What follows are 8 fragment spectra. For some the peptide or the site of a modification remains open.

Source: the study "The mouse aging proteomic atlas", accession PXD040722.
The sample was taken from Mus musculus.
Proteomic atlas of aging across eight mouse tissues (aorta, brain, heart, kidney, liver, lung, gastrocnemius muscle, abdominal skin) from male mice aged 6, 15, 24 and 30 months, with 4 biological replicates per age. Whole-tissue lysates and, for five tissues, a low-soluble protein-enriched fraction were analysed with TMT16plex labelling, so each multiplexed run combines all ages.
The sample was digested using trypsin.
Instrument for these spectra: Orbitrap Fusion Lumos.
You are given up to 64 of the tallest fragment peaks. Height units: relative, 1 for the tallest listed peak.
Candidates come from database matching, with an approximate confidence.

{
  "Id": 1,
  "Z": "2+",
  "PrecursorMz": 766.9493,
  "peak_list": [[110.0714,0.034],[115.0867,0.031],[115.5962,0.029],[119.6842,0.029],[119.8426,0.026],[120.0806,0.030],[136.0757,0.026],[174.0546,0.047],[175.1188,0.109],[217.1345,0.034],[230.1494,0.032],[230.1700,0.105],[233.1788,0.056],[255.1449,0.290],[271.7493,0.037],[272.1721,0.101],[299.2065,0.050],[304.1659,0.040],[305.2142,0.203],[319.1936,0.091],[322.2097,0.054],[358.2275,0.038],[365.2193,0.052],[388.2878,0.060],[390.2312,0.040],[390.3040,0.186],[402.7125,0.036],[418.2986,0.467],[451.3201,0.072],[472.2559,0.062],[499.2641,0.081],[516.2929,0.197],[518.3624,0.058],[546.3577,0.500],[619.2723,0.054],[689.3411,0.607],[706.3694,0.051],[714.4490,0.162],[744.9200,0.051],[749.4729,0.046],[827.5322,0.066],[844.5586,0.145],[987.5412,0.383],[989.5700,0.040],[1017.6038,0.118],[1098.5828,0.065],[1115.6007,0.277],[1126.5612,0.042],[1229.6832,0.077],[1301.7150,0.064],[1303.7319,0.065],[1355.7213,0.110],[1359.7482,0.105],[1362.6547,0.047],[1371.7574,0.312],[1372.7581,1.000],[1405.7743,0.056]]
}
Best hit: [TMTpro]-LQPALW[Trp->Kynurenin]PFPR
Confidence: 90%
Other possibilities: none
Modified residues: a TMTpro tag on the N-terminus and oxidation to kynurenine on W6; Precursor error: +0.3 ppm; Source protein: Beta-hexosaminidase subunit beta (Hexb, P20060); Observed mass: 1531.884 Da
Interpreted peaks:
| m/z | ion |
|---|---|
| 120.0806 | immonium F |
| 175.1188 | y1 |
| 255.1449 | y2-NH3 |
| 272.1721 | y2 |
| 304.1659 | internal-LW[Trp->Kynurenin] |
| 305.2142 | intact tag |
| 390.3040 | a1 |
| 418.2986 | b1 |
| 472.2559 | internal-PALW[Trp->Kynurenin] |
| 499.2641 | y4-NH3 |
| 516.2929 | y4 |
| 518.3624 | a2 |
| 546.3577 | b2 |
| 689.3411 | y5-NH3 |
| 706.3694 | y5 |
| 714.4490 | b4 |
| 827.5322 | b5 |
| 987.5412 | y8 |
| 1017.6038 | b6 |
| 1098.5828 | y9-NH3 |
| 1115.6007 | y9 |

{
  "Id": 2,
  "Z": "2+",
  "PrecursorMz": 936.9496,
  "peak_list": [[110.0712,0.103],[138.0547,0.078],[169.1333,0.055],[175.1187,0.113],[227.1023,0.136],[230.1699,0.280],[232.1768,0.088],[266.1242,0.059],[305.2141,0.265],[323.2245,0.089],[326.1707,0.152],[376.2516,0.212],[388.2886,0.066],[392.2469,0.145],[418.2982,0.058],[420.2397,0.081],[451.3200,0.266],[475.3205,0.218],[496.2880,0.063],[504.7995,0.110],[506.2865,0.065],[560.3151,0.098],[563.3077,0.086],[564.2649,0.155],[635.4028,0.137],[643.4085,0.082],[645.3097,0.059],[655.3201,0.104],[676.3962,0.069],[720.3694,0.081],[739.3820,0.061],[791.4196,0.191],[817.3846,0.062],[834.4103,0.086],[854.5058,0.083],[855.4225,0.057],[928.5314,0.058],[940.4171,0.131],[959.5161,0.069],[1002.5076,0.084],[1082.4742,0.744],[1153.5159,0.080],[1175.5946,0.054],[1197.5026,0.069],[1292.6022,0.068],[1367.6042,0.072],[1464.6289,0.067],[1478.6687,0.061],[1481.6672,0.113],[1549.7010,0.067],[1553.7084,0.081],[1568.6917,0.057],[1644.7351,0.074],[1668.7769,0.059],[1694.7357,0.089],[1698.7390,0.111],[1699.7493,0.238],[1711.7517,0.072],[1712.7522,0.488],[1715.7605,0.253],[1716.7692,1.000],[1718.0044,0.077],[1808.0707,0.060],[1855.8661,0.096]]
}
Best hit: [+304.2071]-SNGLDC[+45.9877]VNRPVEGY
Confidence: 90%
Other possibilities: none
Source protein: Lactotransferrin (Ltf, P08071); Observed mass: 1871.885 Da
Interpreted peaks:
| m/z | ion |
|---|---|
| 305.2141 | intact tag |
| 326.1707 | internal-PVE |
| 392.2469 | b1 |
| 506.2865 | b2 |
| 563.3077 | b3 |
| 564.2649 | y5 |
| 655.3201 | b9^2 |
| 676.3962 | b4 |
| 720.3694 | y6 |
| 791.4196 | b5 |
| 817.3846 | y7-NH3 |
| 834.4103 | y7 |
| 940.4171 | b6 |
| 1082.4742 | y9 |
| 1153.5159 | b8 |
| 1197.5026 | y10 |
| 1292.6022 | b9-NH3 |
| 1367.6042 | y12 |
| 1464.6289 | y13-NH3 |
| 1481.6672 | y13 |

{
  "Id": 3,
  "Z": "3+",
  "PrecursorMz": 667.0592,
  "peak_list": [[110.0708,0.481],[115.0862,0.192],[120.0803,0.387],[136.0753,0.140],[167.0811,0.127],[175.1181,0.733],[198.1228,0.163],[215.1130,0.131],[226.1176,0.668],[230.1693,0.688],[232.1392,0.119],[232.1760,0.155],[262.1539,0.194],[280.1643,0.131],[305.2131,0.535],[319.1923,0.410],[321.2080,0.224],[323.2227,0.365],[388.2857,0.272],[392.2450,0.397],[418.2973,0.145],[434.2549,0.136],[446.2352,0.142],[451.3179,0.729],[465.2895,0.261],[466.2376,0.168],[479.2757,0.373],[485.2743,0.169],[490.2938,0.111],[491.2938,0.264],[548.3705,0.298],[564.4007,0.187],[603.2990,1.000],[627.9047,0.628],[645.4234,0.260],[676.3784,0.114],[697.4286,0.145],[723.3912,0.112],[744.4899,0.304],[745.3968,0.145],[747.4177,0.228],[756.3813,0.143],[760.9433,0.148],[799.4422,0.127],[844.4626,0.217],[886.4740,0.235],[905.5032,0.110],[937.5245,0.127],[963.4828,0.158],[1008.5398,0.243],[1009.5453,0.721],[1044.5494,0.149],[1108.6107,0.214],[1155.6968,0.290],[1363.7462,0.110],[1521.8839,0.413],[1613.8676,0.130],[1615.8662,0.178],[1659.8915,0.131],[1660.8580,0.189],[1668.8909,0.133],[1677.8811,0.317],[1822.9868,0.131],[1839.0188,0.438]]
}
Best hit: [TMTpro]-SSPFK[TMTpro]VS[Dehydrated]PLSFGR
Confidence: 90%
Other possibilities: none
Modified residues: a TMTpro tag on the N-terminus, a TMTpro tag on K5 and dehydration on S7; Precursor error: +0.5 ppm; Source protein: Caveolae-associated protein 2 (Cavin2, Q63918); Observed mass: 1998.156 Da
Interpreted peaks:
| m/z | ion |
|---|---|
| 120.0803 | immonium F |
| 175.1181 | y1 |
| 215.1130 | y2-NH3 |
| 232.1392 | y2 |
| 305.2131 | intact tag |
| 392.2450 | b1 |
| 466.2376 | y4 |
| 479.2757 | b2 |
| 676.3784 | y6 |
| 723.3912 | b4 |
| 745.3968 | y7 |
| 760.9433 | y11^2 |
| 844.4626 | y8 |
| 1155.6968 | b5 |

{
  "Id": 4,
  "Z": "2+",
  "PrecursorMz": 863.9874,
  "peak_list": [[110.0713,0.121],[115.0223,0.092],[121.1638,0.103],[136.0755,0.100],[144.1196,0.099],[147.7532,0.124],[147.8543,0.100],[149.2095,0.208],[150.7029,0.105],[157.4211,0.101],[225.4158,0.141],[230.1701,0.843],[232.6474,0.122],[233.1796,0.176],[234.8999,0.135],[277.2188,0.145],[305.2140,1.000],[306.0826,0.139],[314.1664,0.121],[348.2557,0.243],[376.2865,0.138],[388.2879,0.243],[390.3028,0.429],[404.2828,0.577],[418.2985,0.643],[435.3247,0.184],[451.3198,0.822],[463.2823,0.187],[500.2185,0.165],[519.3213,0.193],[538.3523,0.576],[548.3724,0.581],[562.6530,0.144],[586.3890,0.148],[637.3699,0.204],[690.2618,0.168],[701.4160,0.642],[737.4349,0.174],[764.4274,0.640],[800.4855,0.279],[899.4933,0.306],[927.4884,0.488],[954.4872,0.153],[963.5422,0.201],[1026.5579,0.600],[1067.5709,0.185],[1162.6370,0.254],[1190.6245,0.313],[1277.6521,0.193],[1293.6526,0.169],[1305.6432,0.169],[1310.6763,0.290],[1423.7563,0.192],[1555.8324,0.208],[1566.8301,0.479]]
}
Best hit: [TMTpro]-IW[Dioxidation]QYVYSK[TMTpro]
Confidence: 90%
Other possibilities: none
Modified residues: a TMTpro tag on the N-terminus, dioxidation on W2 and a TMTpro tag on K8; Precursor error: +0.9 ppm; Observed mass: 1725.960 Da
Interpreted peaks:
| m/z | ion |
|---|---|
| 136.0755 | immonium Y |
| 305.2140 | intact tag |
| 390.3028 | a1 |
| 418.2985 | b1 |
| 451.3198 | y1 |
| 538.3523 | y2 |
| 701.4160 | y3 |
| 764.4274 | b3 |
| 800.4855 | y4 |
| 899.4933 | a4 |
| 927.4884 | b4 |
| 963.5422 | y5 |
| 1026.5579 | b5 |

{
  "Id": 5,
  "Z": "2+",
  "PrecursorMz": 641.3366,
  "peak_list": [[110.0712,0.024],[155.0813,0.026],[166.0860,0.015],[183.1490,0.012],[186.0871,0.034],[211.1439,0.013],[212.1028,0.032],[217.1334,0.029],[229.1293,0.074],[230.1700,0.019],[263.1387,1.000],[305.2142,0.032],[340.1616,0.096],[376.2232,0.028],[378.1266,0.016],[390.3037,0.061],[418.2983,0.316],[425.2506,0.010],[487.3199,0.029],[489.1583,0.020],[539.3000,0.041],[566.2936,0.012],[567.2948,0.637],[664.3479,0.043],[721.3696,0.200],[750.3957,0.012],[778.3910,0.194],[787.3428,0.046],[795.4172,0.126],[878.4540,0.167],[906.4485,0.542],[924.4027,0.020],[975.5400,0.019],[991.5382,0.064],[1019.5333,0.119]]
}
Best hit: [+304.2071]-LC[+45.9877]PGGQLPF
Confidence: 90%
Other possibilities: none
Source protein: Chloride intracellular channel protein 1 (Clic1, Q9Z1Q5); Observed mass: 1280.659 Da
Interpreted peaks:
| m/z | ion |
|---|---|
| 155.0813 | internal-PG |
| 166.0860 | y1 |
| 183.1490 | internal-LP-CO |
| 186.0871 | internal-GQ |
| 211.1439 | internal-LP |
| 212.1028 | internal-PGG |
| 263.1387 | y2 |
| 305.2142 | intact tag |
| 340.1616 | internal-PGGQ |
| 376.2232 | y3 |
| 390.3037 | a1 |
| 418.2983 | b1 |
| 539.3000 | a2 |
| 567.2948 | b2 |
| 664.3479 | b3 |
| 721.3696 | b4 |
| 750.3957 | a5 |
| 778.3910 | b5 |
| 878.4540 | a6 |
| 906.4485 | b6 |
| 991.5382 | a7 |
| 1019.5333 | b7 |

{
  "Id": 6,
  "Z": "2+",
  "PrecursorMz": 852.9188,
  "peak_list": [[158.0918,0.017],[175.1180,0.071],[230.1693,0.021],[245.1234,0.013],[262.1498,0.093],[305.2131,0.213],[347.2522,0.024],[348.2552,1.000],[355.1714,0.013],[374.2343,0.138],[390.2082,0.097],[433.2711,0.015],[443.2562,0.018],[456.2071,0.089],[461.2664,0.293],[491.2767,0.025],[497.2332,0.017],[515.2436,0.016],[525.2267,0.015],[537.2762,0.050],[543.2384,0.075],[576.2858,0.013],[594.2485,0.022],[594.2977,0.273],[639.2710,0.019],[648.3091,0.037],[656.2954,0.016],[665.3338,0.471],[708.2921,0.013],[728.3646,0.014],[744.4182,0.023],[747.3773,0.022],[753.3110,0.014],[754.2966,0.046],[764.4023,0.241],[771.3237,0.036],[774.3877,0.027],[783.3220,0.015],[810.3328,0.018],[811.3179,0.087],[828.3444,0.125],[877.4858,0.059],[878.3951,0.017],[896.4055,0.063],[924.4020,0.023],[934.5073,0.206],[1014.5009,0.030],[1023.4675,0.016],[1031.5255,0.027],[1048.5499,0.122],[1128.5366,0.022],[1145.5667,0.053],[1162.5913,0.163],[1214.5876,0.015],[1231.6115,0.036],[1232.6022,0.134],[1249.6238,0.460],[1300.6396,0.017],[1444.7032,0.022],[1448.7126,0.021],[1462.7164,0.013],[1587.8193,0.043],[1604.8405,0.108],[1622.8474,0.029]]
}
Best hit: [+304.2071]-C[+47.9847]SNNGLVAGFQSR
Confidence: 40%
Other possibilities: none
Observed mass: 1703.823 Da
Interpreted peaks:
| m/z | ion |
|---|---|
| 158.0918 | y1-NH3 |
| 175.1180 | y1 |
| 245.1234 | y2-NH3 |
| 262.1498 | y2 |
| 305.2131 | intact tag |
| 390.2082 | y3 |
| 456.2071 | b1 |
| 515.2436 | a2 |
| 525.2267 | b2-H2O |
| 537.2762 | y4 |
| 543.2384 | b2 |
| 576.2858 | y5-H2O |
| 594.2977 | y5 |
| 639.2710 | b3-H2O |
| 648.3091 | y6-NH3 |
| 665.3338 | y6 |
| 747.3773 | y7-NH3 |
| 753.3110 | b4-H2O |
| 754.2966 | b4-NH3 |
| 764.4023 | y7 |
| 771.3237 | b4 |
| 810.3328 | b5-H2O |
| 811.3179 | b5-NH3 |
| 828.3444 | b5 |
| 877.4858 | y8 |
| 924.4020 | b6-NH3 |
| 934.5073 | y9 |
| 1023.4675 | b7-NH3 |
| 1031.5255 | y10-NH3 |
| 1048.5499 | y10 |
| 1145.5667 | y11-NH3 |
| 1162.5913 | y11 |
| 1231.6115 | y12-H2O |
| 1232.6022 | y12-NH3 |
| 1249.6238 | y12 |

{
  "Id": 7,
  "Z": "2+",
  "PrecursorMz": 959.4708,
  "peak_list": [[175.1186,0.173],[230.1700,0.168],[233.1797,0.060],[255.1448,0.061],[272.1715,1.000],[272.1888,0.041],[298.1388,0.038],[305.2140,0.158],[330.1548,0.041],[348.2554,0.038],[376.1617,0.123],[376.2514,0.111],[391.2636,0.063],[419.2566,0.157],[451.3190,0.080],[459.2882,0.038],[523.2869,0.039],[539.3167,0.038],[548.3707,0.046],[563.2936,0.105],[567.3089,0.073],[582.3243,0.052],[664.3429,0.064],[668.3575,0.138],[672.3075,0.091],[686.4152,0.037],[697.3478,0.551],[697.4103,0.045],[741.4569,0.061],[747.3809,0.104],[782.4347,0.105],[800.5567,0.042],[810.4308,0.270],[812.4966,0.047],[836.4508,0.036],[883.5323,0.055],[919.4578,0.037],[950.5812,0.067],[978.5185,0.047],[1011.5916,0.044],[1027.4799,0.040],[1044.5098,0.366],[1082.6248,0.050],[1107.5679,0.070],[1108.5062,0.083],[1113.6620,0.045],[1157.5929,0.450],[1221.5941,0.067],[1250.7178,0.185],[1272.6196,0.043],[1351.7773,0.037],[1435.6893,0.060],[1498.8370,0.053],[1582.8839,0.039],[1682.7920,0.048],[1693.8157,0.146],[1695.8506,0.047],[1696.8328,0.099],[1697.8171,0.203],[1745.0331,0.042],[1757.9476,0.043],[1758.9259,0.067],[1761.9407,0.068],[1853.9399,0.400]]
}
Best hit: [TMTpro]-NYDIPAEM[Oxidation]TGLW[Dioxidation]R
Confidence: 90%
Other possibilities: none
Modified residues: a TMTpro tag on the N-terminus, oxidation on M8 and dioxidation on W12; Precursor error: +0.4 ppm; Source protein: Chloride intracellular channel protein 5 (Clic5, Q8BXK9); Observed mass: 1916.927 Da
Interpreted peaks:
| m/z | ion |
|---|---|
| 175.1186 | y1 |
| 298.1388 | internal-PAE |
| 305.2140 | intact tag |
| 376.1617 | y2-NH3 |
| 391.2636 | a1 |
| 419.2566 | b1 |
| 563.2936 | y4 |
| 582.3243 | b2 |
| 664.3429 | y5 |
| 697.3478 | b3 |
| 747.3809 | y6-CH4SO |
| 782.4347 | a4 |
| 810.4308 | b4 |
| 978.5185 | b6 |
| 1044.5098 | y9-CH4SO |
| 1107.5679 | b7 |
| 1108.5062 | y9 |
| 1157.5929 | y10-CH4SO |
| 1221.5941 | y10 |
| 1272.6196 | y11-CH4SO |
| 1435.6893 | y12-CH4SO |

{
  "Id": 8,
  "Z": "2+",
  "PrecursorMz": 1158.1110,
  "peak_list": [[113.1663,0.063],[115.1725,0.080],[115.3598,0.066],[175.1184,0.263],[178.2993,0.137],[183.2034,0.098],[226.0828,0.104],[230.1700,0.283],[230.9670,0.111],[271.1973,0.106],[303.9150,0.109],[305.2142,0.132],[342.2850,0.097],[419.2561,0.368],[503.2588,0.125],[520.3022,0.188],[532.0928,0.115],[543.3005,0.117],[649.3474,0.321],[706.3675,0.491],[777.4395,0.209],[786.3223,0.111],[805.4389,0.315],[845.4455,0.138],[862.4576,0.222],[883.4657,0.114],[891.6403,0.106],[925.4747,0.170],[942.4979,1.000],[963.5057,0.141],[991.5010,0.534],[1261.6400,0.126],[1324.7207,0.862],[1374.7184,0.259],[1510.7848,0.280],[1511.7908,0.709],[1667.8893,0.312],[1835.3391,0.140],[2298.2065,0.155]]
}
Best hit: [TMTpro]-NTEGVGEPATIPGSVVAQER
Confidence: 99%
Other possibilities: none
Modified residues: a TMTpro tag on the N-terminus; Precursor error: -0.6 ppm; Source protein: Titin (Ttn, A2ASS6); Observed mass: 2314.207 Da; Cleavage: one end was not made by the enzyme
Interpreted peaks:
| m/z | ion |
|---|---|
| 175.1184 | y1 |
| 305.2142 | intact tag |
| 419.2561 | b1 |
| 503.2588 | y4 |
| 520.3022 | b2 |
| 649.3474 | b3 |
| 706.3675 | b4 |
| 777.4395 | a5 |
| 805.4389 | b5 |
| 845.4455 | y8 |
| 862.4576 | b6 |
| 925.4747 | y9-NH3 |
| 942.4979 | y9 |
| 963.5057 | a7 |
| 991.5010 | b7 |
| 1324.7207 | y13 |
| 1510.7848 | y15 |